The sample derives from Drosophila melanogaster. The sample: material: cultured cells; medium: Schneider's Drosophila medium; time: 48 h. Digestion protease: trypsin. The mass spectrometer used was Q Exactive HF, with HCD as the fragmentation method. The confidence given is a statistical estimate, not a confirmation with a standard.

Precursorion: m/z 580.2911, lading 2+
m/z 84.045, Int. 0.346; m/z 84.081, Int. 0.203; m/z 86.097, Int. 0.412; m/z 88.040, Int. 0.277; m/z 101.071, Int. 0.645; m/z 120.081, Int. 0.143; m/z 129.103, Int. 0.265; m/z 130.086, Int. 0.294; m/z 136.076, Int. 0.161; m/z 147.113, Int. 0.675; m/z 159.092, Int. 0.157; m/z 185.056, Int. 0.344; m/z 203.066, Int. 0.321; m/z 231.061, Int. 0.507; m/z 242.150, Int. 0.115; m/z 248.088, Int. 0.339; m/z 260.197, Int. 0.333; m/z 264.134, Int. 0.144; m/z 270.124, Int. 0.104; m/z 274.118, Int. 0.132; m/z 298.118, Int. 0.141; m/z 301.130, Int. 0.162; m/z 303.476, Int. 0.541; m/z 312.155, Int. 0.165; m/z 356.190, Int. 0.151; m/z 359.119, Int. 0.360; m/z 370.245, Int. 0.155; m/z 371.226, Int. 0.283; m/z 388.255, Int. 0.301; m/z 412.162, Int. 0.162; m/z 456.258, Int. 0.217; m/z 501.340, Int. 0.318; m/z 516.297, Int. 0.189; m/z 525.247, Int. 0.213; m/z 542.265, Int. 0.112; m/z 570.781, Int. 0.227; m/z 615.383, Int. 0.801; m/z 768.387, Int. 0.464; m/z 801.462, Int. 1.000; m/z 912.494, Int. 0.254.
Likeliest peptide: DDQWNLQIK
Confidence: firm
Modifications: none | Molecular formula: C51H78N14O17 | Precursor mass error: +0.6 ppm | Explained intensity: 69% | Cleavages seen: 7 of 8 | Source protein: Ubiquitin carboxyl-terminal hydrolase (Usp14, Q9VKZ8) | Location: 55-63 | Organism: Drosophila melanogaster | Neutral mass: 1158.568 Da
Marked peaks:
m/z 84.045, Int. 0.346 <Q-NH3 immonium>; m/z 84.081, Int. 0.203 <K-NH3 immonium>; m/z 86.097, Int. 0.412 <L/I immonium>; m/z 88.040, Int. 0.277 <a1>; m/z 101.071, Int. 0.645 <Q immonium>; m/z 120.081, Int. 0.143 <?>; m/z 129.103, Int. 0.265 <y1-H2O>; m/z 130.086, Int. 0.294 <y1-NH3>; m/z 136.076, Int. 0.161 <?>; m/z 147.113, Int. 0.675 <y1>; m/z 159.092, Int. 0.157 <W immonium>; m/z 185.056, Int. 0.344 <?>; m/z 203.066, Int. 0.321 <a2>; m/z 231.061, Int. 0.507 <b2>; m/z 242.150, Int. 0.115 <LQ internal>; m/z 248.088, Int. 0.339 <?>; m/z 260.197, Int. 0.333 <y2>; m/z 264.134, Int. 0.144 <?>; m/z 270.124, Int. 0.104 <?>; m/z 274.118, Int. 0.132 <?>; m/z 298.118, Int. 0.141 <?>; m/z 301.130, Int. 0.162 <WN internal>; m/z 303.476, Int. 0.541 <?>; m/z 312.155, Int. 0.165 <?>; m/z 356.190, Int. 0.151 <NLQ internal>; m/z 359.119, Int. 0.360 <b3>; m/z 370.245, Int. 0.155 <y3-H2O>; m/z 371.226, Int. 0.283 <y3-NH3>; m/z 388.255, Int. 0.301 <y3>; m/z 412.162, Int. 0.162 <?>; m/z 456.258, Int. 0.217 <?>; m/z 501.340, Int. 0.318 <y4>; m/z 516.297, Int. 0.189 <?>; m/z 525.247, Int. 0.213 <?>; m/z 542.265, Int. 0.112 <?>; m/z 570.781, Int. 0.227 <?>; m/z 615.383, Int. 0.801 <y5>; m/z 768.387, Int. 0.464 <?>; m/z 801.462, Int. 1.000 <y6>; m/z 912.494, Int. 0.254 <y7-NH3>.